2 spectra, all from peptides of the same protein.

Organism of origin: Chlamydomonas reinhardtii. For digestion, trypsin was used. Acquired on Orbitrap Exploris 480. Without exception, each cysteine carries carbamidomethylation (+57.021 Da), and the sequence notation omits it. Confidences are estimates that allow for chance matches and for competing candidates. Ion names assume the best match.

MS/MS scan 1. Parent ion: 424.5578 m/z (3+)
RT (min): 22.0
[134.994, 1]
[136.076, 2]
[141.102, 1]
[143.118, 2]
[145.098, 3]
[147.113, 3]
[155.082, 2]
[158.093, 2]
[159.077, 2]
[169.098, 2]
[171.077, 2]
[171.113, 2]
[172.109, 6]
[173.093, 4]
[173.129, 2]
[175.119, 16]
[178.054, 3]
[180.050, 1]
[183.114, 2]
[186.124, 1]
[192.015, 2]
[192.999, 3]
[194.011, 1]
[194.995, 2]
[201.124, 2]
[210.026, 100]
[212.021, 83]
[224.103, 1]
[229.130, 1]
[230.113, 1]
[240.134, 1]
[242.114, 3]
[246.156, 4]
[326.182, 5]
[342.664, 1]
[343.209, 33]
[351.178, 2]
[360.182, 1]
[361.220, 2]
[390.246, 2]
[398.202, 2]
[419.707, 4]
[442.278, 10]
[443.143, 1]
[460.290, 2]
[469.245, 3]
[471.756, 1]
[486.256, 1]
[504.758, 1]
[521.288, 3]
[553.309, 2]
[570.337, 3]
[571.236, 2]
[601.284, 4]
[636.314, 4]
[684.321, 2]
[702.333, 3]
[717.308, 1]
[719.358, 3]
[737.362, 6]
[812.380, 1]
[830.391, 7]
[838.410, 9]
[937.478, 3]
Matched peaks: {"158.09": "y1-NH3", "172.11": "y3 2+", "175.12": "y1", "229.13": "y2-NH3", "246.16": "y2", "326.18": "y3-NH3", "342.66": "b6-H2O 2+", "343.21": "y3", "442.28": "y4", "486.26": "b4", "504.76": "b9-H2O 2+", "553.31": "y5-NH3", "570.34": "y5", "601.28": "b5", "684.32": "b6-H2O", "702.33": "b6", "812.38": "b7-H2O", "830.39": "b7"}
Assignment: IKEDDTQVPAR (very strong, 99%)
Probably mixed in: ASTAVTTDMSKR [z=3] - b2 159.08, y3 390.25, y4 521.29, y5 636.31, y6 737.36, y7 838.41, y8 937.48

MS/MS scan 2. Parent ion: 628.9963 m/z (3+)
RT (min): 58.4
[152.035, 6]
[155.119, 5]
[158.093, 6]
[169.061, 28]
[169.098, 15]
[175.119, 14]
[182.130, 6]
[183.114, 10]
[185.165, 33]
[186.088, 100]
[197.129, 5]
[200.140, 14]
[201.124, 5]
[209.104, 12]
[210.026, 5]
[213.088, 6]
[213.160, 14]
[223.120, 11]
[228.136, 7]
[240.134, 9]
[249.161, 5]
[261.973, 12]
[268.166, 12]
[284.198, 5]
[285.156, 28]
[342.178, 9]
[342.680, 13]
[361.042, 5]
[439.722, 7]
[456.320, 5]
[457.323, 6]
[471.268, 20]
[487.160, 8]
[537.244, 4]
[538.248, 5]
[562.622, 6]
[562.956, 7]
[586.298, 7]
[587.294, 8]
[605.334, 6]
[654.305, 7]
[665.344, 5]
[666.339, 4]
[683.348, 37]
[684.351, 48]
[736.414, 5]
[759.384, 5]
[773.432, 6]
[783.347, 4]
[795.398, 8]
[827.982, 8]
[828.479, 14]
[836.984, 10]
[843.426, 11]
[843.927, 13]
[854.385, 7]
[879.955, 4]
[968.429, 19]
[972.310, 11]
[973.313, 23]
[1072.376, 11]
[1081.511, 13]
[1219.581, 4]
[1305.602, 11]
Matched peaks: {"158.09": "y1-NH3", "175.12": "y1", "182.13": "b2-H2O", "183.11": "b2-NH3", "200.14": "b2", "562.62": "y15 3+", "562.96": "y15 3+ isotope", "586.30": "y16 3+", "654.31": "y5", "759.38": "y13 2+", "783.35": "y6", "843.43": "y15 2+", "843.93": "y15 2+ isotope", "854.39": "y7", "968.43": "y8", "1081.51": "y9", "1305.60": "y11"}
Assignment: KAPAVLSHLNAENAYMR (very strong, 99%)

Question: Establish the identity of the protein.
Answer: Prolyl endopeptidase (CHLRE_17g697650v5, A0A2K3CNQ9).

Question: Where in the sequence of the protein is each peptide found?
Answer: KAPAVLSHLNAENAYMR (136-152), IKEDDTQVPAR (173-183).

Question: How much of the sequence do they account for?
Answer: Of 839 residues, they cover 28 (3%).